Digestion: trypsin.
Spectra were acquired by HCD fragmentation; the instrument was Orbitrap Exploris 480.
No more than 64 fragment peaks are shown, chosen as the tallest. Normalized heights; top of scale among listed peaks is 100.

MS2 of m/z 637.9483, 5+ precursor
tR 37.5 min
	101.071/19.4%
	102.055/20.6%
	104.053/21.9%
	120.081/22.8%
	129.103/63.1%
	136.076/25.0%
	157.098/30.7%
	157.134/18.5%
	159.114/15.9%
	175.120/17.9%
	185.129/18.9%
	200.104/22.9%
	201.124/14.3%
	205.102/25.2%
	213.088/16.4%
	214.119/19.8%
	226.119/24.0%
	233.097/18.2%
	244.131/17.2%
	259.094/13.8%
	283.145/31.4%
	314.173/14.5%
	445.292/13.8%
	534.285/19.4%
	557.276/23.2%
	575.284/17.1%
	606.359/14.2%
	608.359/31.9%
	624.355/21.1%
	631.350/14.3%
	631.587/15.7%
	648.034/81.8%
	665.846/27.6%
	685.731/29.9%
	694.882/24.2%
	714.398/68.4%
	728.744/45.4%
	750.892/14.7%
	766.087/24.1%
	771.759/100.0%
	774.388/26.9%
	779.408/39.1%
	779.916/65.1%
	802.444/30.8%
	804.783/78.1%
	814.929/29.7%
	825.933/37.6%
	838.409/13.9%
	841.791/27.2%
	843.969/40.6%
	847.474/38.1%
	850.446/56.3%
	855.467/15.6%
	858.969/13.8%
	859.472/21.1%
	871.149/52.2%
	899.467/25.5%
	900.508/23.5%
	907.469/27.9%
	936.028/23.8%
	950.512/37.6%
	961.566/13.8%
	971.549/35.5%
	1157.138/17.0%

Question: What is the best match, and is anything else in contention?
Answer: VGSVTMAQVEEIAALKMPDLTAKDLEAAKR (prob. 99%)

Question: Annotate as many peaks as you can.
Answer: 771.759 -> y21^3, 648.034 -> y18^3, 804.783 -> y22^3, 714.398 -> y13^2, 779.916 -> y14^2, 129.103 -> a2, 871.149 -> y24^3, 728.744 -> y20^3, 843.969 -> y15^2, 847.474 -> y23^3, 971.549 -> y18^2, 608.359 -> y11^2, 802.444 -> y7, 157.098 -> b2, 685.731 -> y19^3, 774.388 -> b8, 205.102 -> internal TM-28, 226.119 -> b3-18, 936.028 -> y17^2, 900.508 -> y16^2, 557.276 -> b6-18, 200.104 -> internal AQ, 104.053 -> imm. M, 624.355 -> y17^3, 102.055 -> imm. E, 101.071 -> imm. Q, 185.129 -> internal IA, 157.134 -> internal IA-28, 233.097 -> internal TM, 175.120 -> y1, 244.131 -> b3, 575.284 -> b6, 1157.138 -> y21^2, 213.088 -> internal PD, 314.173 -> internal EIA, 201.124 -> internal VT, 445.292 -> y4, 259.094 -> internal EE

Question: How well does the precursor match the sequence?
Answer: The expected m/z is 637.9440, making the error +6.8 ppm.

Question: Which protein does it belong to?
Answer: Large ribosomal subunit protein uL11 (rplK, P62433, Nitratidesulfovibrio vulgaris), residues 97 to 126.

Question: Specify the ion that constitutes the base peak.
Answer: What appears at m/z 771.759 is y21^3, namely the last 21 residues (EEIAALKMPDLTAKDLEAAKR), charge 3+.